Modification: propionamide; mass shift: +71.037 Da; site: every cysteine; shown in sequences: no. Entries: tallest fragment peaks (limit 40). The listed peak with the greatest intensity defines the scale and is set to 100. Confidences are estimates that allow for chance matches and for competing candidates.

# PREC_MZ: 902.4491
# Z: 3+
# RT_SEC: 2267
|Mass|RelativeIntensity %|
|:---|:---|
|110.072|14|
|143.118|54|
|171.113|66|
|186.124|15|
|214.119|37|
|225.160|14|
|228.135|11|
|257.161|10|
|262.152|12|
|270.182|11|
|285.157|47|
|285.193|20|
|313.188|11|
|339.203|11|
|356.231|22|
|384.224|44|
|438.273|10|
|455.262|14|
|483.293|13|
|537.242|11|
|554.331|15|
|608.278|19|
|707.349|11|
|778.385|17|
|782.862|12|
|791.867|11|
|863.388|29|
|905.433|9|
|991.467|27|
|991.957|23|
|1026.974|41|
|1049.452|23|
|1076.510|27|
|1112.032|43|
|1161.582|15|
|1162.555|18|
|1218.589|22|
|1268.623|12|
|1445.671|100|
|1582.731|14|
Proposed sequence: AVVGGVAVAGDNIHPWIADNQTEESR
Probability correct: 0.99
Runners-up: -
Elemental formula: C116H181N35O40; Calculated monoisotopic mass: 2704.3205 Da; Error: +1.8 ppm; Intensity explained: 74%; Bond coverage: 12 of 25; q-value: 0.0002; Residues the ladder does not order: A1-V2, A9-D11, N12-I13, P15-I17, A18-D19, N20-E24, S25-R26
Fragment assignments: 262.152: y2 | 863.388: y7 | 1049.452: y9 | 1445.671: y12 | 1582.731: y13 | 791.867: y13++ | 905.433: y15++ | 1026.974: y18++ | 1076.510: y19++ | 1112.032: y20++ | 1218.589: y23++ | 171.113: b2 | 270.182: b3 | 384.224: b5 | 483.293: b6 | 554.331: b7 | 782.862: y13-H2O++ | 143.118: a2 | 356.231: a5 | 214.119: int(VGG) | 228.135: int(NI) | 285.157: int(GGVA) | 313.188: int(VVGG) | 110.072: imm H

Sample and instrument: The peptides come from proteins digested with trypsin. MS instrument: Q Exactive.